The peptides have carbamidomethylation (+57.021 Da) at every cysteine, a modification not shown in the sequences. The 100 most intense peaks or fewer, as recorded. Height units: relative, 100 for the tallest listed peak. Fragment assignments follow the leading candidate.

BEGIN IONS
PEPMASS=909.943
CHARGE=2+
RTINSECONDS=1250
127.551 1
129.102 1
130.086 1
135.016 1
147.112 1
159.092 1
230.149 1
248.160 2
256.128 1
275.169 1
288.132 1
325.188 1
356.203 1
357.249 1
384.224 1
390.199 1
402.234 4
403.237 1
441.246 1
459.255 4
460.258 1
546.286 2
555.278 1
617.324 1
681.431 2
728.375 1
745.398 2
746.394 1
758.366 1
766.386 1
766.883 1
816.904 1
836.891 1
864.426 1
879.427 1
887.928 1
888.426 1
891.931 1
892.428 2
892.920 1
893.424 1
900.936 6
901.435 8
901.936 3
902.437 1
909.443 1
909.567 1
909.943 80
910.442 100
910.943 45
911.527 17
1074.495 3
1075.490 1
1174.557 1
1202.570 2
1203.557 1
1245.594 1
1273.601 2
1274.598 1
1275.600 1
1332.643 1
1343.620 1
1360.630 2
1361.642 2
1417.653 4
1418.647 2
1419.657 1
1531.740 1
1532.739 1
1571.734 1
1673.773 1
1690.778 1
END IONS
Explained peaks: 147.112 y(1) | 248.160 y(2) | 402.234 y(4) | 459.255 y(5) | 546.286 y(6) | 617.324 y(7) | 1074.495 y(11) | 1531.740 y(15) | 766.386 y(15)++ | 816.904 y(16)++ | 288.132 b(2) | 745.398 b(6) | 1202.570 b(10) | 1273.601 b(11) | 1360.630 b(12) | 1417.653 b(13) | 1571.734 b(15) | 836.891 b(16)++ | 129.102 y(1)-H2O | 130.086 y(1)-NH3 | 230.149 y(2)-H2O | 384.224 y(4)-H2O | 441.246 y(5)-H2O | 728.375 b(6)-NH3 | 1343.620 b(12)-NH3 | 1332.643 a(12) | 900.936 precursor-H2O++ | 901.435 precursor-NH3++ | 909.943 precursor++ | 256.128 PGT internal | 159.092 imm. W | 403.237 y(4) 13C | 460.258 y(5) 13C | 766.883 y(15)++ 13C | 901.936 precursor-NH3++ 13C | 902.437 precursor-NH3++ 13C2 | 910.442 precursor++ 13C | 910.943 precursor++ 13C2 | 1075.490 y(11) 13C | 1274.598 b(11) 13C | 1275.600 b(11) 13C2 | 1361.642 b(12) 13C | 1418.647 b(13) 13C | 1419.657 b(13) 13C2 | 1532.739 y(15) 13C
Proposed peptide: WTSTLRPACEASGPGTK
Conf.: 0.99
Could also be: none found
Mods: only the fixed ones
Calculated monoisotopic mass: 1817.8730 Da
Cleavages seen: 9 of 16
Protein match: Spectrin beta chain (NEZAVI_LOCUS1496, A0A9P0E8D2)
Position in protein: 2341-2357

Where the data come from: The sample originates from Nezara viridula. Proteins were subjected to digestion with trypsin. Source instrument: Q Exactive Plus.